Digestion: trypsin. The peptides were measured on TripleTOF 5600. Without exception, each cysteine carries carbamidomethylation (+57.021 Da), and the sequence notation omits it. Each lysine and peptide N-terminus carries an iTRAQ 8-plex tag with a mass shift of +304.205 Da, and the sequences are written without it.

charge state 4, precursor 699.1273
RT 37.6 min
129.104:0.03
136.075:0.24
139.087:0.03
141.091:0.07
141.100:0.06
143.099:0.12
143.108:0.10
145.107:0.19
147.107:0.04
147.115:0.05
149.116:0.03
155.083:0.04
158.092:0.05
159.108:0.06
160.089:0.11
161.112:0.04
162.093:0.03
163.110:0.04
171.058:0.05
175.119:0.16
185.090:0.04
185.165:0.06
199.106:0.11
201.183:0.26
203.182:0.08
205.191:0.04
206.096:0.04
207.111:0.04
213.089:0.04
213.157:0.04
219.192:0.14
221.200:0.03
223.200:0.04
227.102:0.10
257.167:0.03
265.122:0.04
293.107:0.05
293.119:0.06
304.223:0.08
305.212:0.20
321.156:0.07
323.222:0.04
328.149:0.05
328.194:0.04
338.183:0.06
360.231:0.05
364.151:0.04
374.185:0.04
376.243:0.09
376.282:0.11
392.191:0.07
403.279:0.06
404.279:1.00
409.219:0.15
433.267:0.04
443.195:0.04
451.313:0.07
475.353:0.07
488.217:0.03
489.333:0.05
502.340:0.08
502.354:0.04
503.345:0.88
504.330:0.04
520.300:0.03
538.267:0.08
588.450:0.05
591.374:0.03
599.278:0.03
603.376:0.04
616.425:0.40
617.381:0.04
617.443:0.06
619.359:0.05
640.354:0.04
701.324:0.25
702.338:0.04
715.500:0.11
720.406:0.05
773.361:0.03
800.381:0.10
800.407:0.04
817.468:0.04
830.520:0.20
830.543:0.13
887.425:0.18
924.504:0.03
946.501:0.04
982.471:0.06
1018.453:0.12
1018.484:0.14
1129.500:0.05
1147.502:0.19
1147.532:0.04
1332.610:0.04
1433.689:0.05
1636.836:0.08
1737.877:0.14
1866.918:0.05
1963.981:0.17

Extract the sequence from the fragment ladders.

The precursor at m/z 699.1273, charge 4+, has a neutral mass of 2792.480 Da.

In the y series, reading runs from the C-terminus and begins at water plus a proton (19.018):
y1 175.119: +156.101 = R
y2 338.183: +163.064 = Y
y3 409.219: +71.036 = A
y4 538.267: +129.048 = E
y5 701.324: +163.057 = Y
y6 800.381: +99.057 = V
y7 887.425: +87.044 = S
y8 1018.453: +131.028 = M
y9 1147.502: +129.049 = E
y11 1636.836: +489.334 = a gap (could be G + K(+304.21), in either order)
y12 1737.877: +101.041 = T
y13 1866.918: +129.041 = E
y14 1963.981: +97.063 = P
Final y -> MH+: 829.51 = a gap, not read here

Here is the b series, read from the N-terminus and starting from a proton (1.007):
b1 404.279: +403.272 = V with the terminal +304.21
b2 503.345: +99.066 = V
b3 616.425: +113.080 = L/I
b4 715.500: +99.075 = V
b5 830.520: +115.020 = D

Partial sequence: VVLVDPET<489.334>EMSVYEAYR. I and L are not distinguished.

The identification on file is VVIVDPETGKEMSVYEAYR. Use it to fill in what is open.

The gap of 489.334 is GK(+304.21), calculated 489.322.
Calculated mass 2792.488 Da; observed 2792.480 Da.

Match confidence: high, 99%
Annotated peaks:
imm. Y	136.075
y1-NH3	158.092
y1	175.119
DP-CO internal	185.090
VI-CO internal	185.165
PE-CO internal	199.106
DP internal	213.089
VI internal	213.157
PE internal	227.102
cleaved tag	305.212
y2-NH3	321.156
PET internal	328.149
y2	338.183
YEA internal	364.151
a1	376.282
y3-NH3	392.191
b1	404.279
y3	409.219
a2	475.353
b2	503.345
y4	538.267
a3	588.450
TGK internal	591.374
b3	616.425
y5	701.324
b4	715.500
y6	800.381
PETGK internal	817.468
b5	830.520
y7	887.425
y14++	982.471
y8	1018.453
y9-H2O	1129.500
y9	1147.502
y11	1636.836
y12	1737.877
y13	1866.918
y14	1963.981